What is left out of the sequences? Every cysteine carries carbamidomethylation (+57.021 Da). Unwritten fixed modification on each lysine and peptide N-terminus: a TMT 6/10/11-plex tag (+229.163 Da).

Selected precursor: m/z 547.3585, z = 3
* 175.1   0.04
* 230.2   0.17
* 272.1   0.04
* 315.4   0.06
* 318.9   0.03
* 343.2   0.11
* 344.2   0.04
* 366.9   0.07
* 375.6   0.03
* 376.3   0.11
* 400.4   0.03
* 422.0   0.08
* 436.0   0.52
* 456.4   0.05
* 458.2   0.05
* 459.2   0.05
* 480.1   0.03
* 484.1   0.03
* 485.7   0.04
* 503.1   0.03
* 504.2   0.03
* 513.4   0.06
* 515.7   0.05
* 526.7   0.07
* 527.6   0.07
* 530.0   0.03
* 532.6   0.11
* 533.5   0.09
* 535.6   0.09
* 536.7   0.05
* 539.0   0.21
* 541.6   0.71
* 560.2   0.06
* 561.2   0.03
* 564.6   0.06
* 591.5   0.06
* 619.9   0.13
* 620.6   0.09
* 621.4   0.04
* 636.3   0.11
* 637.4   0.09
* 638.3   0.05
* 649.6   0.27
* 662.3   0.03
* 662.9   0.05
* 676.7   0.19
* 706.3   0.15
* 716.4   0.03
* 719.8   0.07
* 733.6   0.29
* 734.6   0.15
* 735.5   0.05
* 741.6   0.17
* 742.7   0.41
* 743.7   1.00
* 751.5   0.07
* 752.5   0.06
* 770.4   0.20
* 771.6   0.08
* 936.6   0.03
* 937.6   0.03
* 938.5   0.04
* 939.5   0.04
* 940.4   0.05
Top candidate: LGLKPITGINR - 99%
Modified residues: only the fixed ones
Chemical formula: C69[13C]8H136N18[15N]2O18
Calculated monoisotopic mass: 1639.0551 Da
Share of listed intensity explained: 42%
Bond coverage: 9 of 10
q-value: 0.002
Protein: Nascent polypeptide-associated complex subunit alpha (PAPYR_5623, A0ABQ8UHE0)
Protein positions: 70-80
Observed mass: 1639.054 Da
What each peak is: [(175.1, "y1"), (459.2, "y4"), (230.2, "y4++"), (560.2, "y5"), (770.4, "y7"), (564.6, "y8++"), (649.6, "y10++"), (343.2, "b1"), (400.4, "b2"), (513.4, "b3"), (436.0, "b4++"), (591.5, "b7++"), (619.9, "b8++"), (676.7, "b9++"), (733.6, "b10++"), (541.6, "precursor-H2O+++"), (561.2, "y5 M+1"), (771.6, "y7 M+1")]

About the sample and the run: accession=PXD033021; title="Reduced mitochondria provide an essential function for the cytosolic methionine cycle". Organism(s): Paratrimastix pyriformis. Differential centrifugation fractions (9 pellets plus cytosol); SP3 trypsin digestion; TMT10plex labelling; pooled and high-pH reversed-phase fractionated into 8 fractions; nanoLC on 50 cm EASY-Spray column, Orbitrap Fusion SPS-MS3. Protease: trypsin. Acquisition: CID on Orbitrap Fusion. Fragments were measured at unit resolution, so match them within 0.5 m/z.